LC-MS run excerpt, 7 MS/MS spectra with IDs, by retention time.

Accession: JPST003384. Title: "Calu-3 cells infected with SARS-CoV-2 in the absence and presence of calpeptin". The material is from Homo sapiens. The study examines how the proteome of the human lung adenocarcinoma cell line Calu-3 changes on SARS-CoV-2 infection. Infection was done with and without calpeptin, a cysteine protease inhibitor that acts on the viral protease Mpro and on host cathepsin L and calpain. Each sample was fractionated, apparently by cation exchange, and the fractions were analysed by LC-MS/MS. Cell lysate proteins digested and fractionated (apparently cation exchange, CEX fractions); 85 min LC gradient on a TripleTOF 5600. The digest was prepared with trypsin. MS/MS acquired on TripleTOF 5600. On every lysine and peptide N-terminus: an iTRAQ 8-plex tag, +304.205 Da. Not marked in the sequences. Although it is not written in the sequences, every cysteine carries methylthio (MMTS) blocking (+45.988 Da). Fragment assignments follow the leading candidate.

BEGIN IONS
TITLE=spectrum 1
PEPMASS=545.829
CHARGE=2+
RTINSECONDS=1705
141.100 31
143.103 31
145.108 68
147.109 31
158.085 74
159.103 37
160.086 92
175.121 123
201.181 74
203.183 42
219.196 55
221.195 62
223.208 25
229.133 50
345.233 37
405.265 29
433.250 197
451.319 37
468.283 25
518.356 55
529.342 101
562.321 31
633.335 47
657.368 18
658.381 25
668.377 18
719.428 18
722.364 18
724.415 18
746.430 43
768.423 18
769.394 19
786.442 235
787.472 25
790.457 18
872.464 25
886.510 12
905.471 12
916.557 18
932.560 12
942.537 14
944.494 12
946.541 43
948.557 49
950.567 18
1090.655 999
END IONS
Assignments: 175.121 [y1]; 529.342 [y5]; 658.381 [y6]; 562.321 [b2]; 746.430 [b4]; 916.557 [b6]; 229.133 [y2-NH3]; 1090.655 [prec]
Ranked matches:
- QEALVAR (90%)
Intensity explained: 46%; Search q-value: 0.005; Source protein: Spectrin alpha chain, non-erythrocytic 1 (SPTAN1, Q13813); Residues: 759-765

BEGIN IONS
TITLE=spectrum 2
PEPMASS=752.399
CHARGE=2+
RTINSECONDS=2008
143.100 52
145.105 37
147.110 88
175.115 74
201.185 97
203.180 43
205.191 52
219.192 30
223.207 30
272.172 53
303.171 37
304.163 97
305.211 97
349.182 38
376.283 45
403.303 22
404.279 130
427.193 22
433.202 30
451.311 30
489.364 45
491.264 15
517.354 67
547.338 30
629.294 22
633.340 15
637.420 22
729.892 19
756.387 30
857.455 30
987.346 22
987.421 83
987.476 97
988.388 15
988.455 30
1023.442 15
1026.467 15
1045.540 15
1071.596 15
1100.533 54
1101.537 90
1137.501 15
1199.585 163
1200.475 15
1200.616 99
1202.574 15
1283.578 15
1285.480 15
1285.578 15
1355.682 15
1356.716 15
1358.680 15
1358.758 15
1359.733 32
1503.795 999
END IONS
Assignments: 304.163 [y2]; 433.202 [y3]; 987.421 [y8]; 1100.533 [y9]; 404.279 [b1]; 1071.596 [b7]; 376.283 [a1]; 489.364 [a2]; 1503.795 [prec]; 305.211 [whole tag]
Ranked matches:
- VLPQEAEEER (90%)
Intensity explained: 48%; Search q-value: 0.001; Source protein: StAR-related lipid transfer protein 3 (STARD3, Q14849); Residues: 173-182

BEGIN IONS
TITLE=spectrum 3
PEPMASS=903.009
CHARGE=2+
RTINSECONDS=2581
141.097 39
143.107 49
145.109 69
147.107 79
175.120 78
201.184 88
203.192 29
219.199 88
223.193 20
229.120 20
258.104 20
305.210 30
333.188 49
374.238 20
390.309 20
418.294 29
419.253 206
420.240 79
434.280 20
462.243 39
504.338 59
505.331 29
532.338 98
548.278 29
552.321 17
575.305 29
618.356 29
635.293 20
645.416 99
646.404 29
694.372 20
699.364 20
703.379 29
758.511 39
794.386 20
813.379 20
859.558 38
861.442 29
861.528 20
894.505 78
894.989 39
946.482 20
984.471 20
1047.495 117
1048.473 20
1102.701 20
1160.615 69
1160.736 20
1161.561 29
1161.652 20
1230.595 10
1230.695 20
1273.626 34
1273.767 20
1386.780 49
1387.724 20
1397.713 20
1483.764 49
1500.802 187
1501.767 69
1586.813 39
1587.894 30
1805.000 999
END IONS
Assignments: 175.120 [y1]; 333.188 [y3]; 575.305 [y5]; 703.379 [y6]; 1047.495 [y9]; 1386.780 [y12]; 419.253 [b1]; 532.338 [b2]; 645.416 [b3]; 758.511 [b4]; 859.558 [b5]; 1230.695 [b8]; 504.338 [a2]; 894.505 [prec-NH3++]; 1805.000 [prec]; 305.210 [whole tag]
Ranked matches:
- NILLTNEQLESAR (99%)
Intensity explained: 54%; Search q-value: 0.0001; Source protein: Sideroflexin-1 (SFXN1, Q9H9B4); Residues: 36-48

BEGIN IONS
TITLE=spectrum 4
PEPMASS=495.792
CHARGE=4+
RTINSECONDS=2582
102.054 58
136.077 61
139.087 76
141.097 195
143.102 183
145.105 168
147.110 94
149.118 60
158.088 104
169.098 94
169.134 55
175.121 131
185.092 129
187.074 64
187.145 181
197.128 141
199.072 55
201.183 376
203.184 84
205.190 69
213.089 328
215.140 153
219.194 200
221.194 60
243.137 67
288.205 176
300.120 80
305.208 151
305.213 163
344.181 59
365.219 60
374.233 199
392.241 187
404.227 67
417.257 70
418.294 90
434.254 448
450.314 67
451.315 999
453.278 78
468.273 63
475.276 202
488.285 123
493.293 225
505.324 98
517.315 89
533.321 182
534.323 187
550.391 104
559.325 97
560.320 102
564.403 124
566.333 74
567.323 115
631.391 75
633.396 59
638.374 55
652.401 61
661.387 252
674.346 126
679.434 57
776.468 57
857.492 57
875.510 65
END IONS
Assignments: 451.315 [y1]; 564.403 [y2]; 679.434 [y3]; 776.468 [y4]; 392.241 [b1]; 493.293 [b2]; 661.387 [b4]; 875.510 [b6]; 475.276 [b2-H2O]; 857.492 [b6-H2O]; 300.120 [internal SPD]; 344.181 [internal TLE]; 102.054 [immonium E]; 305.213 [whole tag]
Ranked matches:
- STPAITLESPDIK (99%)
Intensity explained: 30%; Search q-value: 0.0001; Source protein: NADH-cytochrome b5 reductase 3 (CYB5R3, P00387); Residues: 30-42

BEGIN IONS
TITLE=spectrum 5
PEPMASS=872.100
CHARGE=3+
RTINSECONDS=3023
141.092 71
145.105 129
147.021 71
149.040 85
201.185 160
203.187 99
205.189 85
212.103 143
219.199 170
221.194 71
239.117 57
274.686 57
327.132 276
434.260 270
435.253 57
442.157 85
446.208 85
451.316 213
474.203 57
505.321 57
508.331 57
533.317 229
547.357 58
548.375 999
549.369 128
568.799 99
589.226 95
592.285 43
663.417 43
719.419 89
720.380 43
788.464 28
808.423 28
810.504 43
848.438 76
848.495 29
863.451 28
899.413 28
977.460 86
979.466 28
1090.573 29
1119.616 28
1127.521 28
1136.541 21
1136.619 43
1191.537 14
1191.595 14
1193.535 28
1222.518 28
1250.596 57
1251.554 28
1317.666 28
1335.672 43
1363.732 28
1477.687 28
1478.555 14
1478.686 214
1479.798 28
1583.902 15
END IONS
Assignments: 451.316 [y1]; 548.375 [y2]; 274.686 [y2++]; 568.799 [y7++]; 434.260 [b1]; 533.317 [b2]; 848.438 [b4]; 1250.596 [b8]; 1478.686 [b10]; 505.321 [a2]; 212.103 [internal PN]; 442.157 [internal DPND]; 589.226 [internal PNDFD]
Ranked matches:
- EVWEETDGLDPNDFDPK (90%)
Intensity explained: 49%; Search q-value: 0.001; Source protein: Nucleobindin-2 (NUCB2, P80303); Residues: 231-247

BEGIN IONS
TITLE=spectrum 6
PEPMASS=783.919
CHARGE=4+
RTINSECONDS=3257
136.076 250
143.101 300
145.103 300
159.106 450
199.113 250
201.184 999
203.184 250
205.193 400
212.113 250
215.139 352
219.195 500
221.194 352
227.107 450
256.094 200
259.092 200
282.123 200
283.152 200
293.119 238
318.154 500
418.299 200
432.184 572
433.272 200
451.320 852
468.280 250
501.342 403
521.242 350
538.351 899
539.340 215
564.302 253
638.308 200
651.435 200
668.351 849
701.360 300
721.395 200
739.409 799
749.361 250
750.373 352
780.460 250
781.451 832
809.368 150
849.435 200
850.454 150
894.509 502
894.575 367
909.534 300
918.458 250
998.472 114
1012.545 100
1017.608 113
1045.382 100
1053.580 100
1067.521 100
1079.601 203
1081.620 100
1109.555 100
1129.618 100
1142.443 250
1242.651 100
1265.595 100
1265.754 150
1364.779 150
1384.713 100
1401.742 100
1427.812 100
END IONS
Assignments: 451.320 [y1]; 538.351 [y2]; 651.435 [y3]; 909.534 [y5]; 468.280 [b1]; 668.351 [b3]; 781.451 [b4]; 894.509 [b5]; 1364.779 [b10]; 136.076 [immonium Y]
Ranked matches:
- YAELLVSQGVVNQPEYEEEISK (90%)
Intensity explained: 27%; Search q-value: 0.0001; Source protein: 2-oxoglutarate dehydrogenase complex component E1 (OGDH, Q02218); Residues: 540-561

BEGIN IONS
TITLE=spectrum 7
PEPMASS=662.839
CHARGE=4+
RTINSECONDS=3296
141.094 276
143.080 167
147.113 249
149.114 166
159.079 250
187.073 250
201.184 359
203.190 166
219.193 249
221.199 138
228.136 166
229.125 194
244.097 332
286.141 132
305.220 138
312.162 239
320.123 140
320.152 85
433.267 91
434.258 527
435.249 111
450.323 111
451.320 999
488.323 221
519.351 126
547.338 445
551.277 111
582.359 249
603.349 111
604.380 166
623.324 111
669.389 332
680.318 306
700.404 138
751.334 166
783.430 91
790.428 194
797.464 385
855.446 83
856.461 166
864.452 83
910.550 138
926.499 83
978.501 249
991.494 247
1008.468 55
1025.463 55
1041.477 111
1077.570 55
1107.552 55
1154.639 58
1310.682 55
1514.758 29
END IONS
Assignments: 451.320 [y1]; 582.359 [y2]; 669.389 [y3]; 855.446 [y5]; 926.499 [y6]; 434.258 [b1]; 547.338 [b2]; 790.428 [b5]; 991.494 [b7]; 519.351 [a2]; 228.136 [internal LGG]; 320.123 [internal FGD]
Ranked matches:
- ELGGESNFGDALLDAGESMK (90%)
Intensity explained: 35%; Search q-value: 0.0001; Source protein: Endophilin-A2 (SH3GL1, Q99961); Residues: 103-122